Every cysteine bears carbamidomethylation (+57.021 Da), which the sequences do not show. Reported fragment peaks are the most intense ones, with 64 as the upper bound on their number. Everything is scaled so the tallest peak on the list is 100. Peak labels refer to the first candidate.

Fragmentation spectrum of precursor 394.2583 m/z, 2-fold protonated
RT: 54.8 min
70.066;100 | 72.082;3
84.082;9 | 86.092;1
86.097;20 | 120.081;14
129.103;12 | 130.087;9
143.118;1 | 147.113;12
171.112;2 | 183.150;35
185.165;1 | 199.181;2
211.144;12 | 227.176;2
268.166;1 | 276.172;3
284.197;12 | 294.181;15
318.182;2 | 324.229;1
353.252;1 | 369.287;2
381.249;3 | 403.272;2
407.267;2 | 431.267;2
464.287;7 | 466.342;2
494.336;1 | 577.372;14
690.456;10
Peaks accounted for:
- 147.113: y1
- 294.181: y2
- 407.267: y3
- 464.287: y4
- 577.372: y5
- 690.456: y6
- 211.144: b2
- 324.229: b3
- 381.249: b4
- 494.336: b5
- 129.103: y1-18
- 130.087: y1-17
- 276.172: y2-18
- 183.150: a2
- 466.342: a5
- 143.118: internal-LG-28
- 171.112: internal-LG
- 199.181: internal-LL-28
- 227.176: internal-LL
- 284.197: internal-LLG
- 318.182: internal-GLF
- 431.267: internal-LGLF
- 70.066: imm P
- 84.082: imm K-17
- 86.097: imm L/I
- 120.081: imm F
Match: PLLGLFK (99%)
Calculated mass: 786.5004 Da
Precursor error: +2.1 ppm
Explained intensity: 96%
Bond coverage: 6 of 6
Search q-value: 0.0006
Order taken from the database: none

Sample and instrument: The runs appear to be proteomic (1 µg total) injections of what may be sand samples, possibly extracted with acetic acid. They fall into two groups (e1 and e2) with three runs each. The sample was digested using trypsin. Fragmentation method: HCD.